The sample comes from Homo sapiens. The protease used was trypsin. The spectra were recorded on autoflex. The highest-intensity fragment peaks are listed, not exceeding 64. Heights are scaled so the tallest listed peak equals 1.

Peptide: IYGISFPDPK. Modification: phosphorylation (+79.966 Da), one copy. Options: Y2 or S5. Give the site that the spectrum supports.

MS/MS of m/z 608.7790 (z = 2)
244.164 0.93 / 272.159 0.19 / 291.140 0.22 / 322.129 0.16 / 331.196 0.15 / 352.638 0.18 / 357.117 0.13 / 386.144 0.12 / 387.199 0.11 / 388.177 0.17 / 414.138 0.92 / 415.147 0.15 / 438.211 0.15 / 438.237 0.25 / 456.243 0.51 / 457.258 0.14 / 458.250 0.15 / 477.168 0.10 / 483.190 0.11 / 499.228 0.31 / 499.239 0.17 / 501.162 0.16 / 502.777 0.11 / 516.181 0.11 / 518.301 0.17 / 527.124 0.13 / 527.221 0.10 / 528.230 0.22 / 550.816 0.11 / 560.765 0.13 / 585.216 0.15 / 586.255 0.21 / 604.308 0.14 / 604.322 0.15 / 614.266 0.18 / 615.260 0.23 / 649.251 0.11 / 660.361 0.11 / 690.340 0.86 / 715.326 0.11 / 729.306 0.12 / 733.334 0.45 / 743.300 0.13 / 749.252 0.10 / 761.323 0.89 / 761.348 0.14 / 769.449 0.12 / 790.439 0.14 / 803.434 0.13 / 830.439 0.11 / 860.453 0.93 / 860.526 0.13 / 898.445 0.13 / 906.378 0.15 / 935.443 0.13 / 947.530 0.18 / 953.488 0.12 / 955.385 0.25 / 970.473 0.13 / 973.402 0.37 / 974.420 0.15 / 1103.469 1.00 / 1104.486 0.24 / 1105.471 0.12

Y2 fits b3 at 414.138, y6 at 690.340 and y8 at 860.453; the alternative, S5, fails to. The position is Y2, as in IY[Phospho]GISFPDPK.

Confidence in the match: 99%
Annotation:
| m/z | ion |
|---|---|
| 244.164 | y2 |
| 357.117 | b2 |
| 386.144 | a3 |
| 414.138 | b3 |
| 438.237 | y4-H2O |
| 456.243 | y4 |
| 499.228 | a4 |
| 527.221 | b4 |
| 614.266 | b5 |
| 690.340 | y6 |
| 743.300 | b6-H2O |
| 761.323 | b6 |
| 803.434 | y7 |
| 860.453 | y8 |
| 955.385 | b8-H2O |
| 973.402 | b8 |
| 1103.469 | y9 |